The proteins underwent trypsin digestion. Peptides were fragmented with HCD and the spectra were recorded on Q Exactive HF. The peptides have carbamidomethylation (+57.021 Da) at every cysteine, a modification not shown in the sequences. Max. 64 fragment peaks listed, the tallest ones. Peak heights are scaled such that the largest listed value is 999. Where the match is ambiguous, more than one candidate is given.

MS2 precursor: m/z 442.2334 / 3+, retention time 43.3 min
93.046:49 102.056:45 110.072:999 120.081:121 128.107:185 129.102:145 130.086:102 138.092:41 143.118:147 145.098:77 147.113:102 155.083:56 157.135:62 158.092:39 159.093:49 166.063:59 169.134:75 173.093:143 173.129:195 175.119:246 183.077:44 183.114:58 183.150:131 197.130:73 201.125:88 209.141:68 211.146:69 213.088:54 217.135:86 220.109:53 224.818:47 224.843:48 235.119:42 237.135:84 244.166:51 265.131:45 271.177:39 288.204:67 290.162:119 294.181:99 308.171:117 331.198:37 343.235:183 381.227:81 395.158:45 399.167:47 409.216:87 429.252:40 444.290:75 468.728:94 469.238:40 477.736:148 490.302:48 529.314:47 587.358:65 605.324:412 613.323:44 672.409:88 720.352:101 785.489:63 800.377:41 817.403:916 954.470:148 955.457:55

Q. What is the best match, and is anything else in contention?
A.
1. VTAVHPDWMLR 0.99

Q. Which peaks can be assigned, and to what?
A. H immonium (110.072), internal TA-CO (145.098), internal TA-H2O (155.083), y(1)-NH3 (158.092), W immonium (159.093), internal TA (173.093), a(2) (173.129), y(1) (175.119), b(2)-H2O (183.114), b(2) (201.125), internal VH-CO (209.141), internal PD (213.088), internal HP (235.119), internal VH (237.135), a(3) (244.166), y(2)-NH3 (271.177), y(2) (288.204), internal AVH (308.171), internal PDW (399.167), y(7)-H2O++ (468.728), y(7)++ (477.736), y(4) (605.324), y(5) (720.352), y(6)-NH3 (800.377), y(6) (817.403), y(7) (954.470)

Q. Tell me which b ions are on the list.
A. b2.